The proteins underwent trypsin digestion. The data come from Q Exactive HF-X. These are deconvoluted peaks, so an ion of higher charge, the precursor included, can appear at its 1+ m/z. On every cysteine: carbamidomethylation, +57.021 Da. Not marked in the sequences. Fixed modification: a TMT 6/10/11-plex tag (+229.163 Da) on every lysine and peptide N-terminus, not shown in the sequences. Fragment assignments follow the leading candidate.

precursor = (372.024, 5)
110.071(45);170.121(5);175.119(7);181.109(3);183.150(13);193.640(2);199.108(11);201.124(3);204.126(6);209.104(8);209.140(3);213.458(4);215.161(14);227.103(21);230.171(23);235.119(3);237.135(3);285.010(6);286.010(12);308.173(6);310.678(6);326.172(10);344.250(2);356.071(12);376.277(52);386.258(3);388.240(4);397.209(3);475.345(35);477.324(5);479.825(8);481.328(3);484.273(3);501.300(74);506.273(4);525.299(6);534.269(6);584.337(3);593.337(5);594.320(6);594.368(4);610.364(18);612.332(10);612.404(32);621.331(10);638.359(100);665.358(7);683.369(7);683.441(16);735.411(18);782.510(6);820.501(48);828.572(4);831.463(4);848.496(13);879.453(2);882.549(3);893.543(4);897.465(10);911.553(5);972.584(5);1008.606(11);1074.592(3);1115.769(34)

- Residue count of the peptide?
  Residues: 12.

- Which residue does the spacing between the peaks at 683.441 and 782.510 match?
  Between the peaks lies a gap of 99.069, matching valine (V), for which the residue mass is 99.068.

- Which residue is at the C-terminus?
  That is lysine (K).

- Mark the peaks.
  376.28	y1
475.35	y2
612.40	y3
683.44	y4
782.51	y5
911.55	y6
1008.61	y7
193.64	b1 2+
501.30	b2
638.36	b3
213.46	b3 3+
735.41	b4
848.50	b5
1074.59	b7
893.54	y6-H2O
484.27	b2-NH3
621.33	b3-NH3
310.68	b3-H2O 2+
831.46	b5-NH3
610.36	a3
820.50	a5
181.11	internal AH-CO
199.11	internal PE-CO
209.10	internal AH
209.14	internal HV-CO
227.10	internal PE
235.12	internal HP
237.14	internal HV
308.17	internal VAH
326.17	internal PEV
397.21	internal PEVA
534.27	internal PEVAH
110.07	immonium H
230.17	cleaved tag

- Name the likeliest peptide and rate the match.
  RDHPLPEVAHVK - 99%

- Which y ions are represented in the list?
  y1, y2, y3, y4, y5, y6 and y7.

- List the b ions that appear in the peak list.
  b1, b2, b3, b4, b5 and b7.

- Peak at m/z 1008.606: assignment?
  Ion: y7. m/z: 1008.606. Corresponds to the last 7 residues (PEVAHVK), charge 1+.